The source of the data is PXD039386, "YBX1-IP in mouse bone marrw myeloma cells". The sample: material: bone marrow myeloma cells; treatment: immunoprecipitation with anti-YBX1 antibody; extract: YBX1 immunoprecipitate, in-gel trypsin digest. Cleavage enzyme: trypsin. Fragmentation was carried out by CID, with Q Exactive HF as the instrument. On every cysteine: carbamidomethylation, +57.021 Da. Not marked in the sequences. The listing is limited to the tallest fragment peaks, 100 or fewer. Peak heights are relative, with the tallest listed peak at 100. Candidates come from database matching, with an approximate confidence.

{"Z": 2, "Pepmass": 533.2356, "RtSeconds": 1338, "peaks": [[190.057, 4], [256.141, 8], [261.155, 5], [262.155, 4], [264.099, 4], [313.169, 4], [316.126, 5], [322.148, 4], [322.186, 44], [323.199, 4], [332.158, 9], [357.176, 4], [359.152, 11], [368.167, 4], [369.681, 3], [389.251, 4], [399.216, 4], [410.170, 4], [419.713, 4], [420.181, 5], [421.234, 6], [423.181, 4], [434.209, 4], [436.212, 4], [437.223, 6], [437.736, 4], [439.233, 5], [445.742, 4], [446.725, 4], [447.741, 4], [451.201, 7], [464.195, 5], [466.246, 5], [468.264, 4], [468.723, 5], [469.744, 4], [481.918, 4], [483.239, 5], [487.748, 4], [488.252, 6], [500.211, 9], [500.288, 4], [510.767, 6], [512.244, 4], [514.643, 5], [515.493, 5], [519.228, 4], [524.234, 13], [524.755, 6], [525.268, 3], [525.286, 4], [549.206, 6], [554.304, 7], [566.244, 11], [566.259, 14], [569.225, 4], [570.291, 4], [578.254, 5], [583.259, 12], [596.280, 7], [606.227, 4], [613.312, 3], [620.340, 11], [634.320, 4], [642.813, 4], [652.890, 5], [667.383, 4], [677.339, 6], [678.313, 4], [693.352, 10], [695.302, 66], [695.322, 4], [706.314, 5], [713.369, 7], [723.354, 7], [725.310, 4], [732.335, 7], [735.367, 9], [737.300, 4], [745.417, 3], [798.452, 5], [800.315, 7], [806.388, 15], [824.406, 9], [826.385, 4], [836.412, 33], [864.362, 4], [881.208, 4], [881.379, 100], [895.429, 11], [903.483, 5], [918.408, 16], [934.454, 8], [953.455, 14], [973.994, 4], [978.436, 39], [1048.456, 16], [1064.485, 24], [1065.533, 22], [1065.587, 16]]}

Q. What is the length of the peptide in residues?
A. A total of 8 residues.

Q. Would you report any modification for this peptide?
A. No, there is none to report.

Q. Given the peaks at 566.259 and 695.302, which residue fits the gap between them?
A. gap=129.043; residue=glutamate (E); residue mass=129.043

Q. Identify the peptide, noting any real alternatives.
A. SPWEEDFR
Conf.: very high
Other contenders: none close

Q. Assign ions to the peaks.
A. y2 (322.186), y4 (566.259), y5 (695.302), y6 (881.379), y7 (978.436), b4 (500.211), y3-NH3 (420.181), y6-NH3 (864.362), parent-H2O(2+) (524.234)

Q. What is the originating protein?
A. RNA-binding protein 12B-A (Rbm12b1, Q80YR9), residues 610 to 617 (other genes whose proteins hold it: 1).

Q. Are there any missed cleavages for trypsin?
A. No missed sites.

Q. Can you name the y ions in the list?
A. y2, y4, y5, y6 and y7.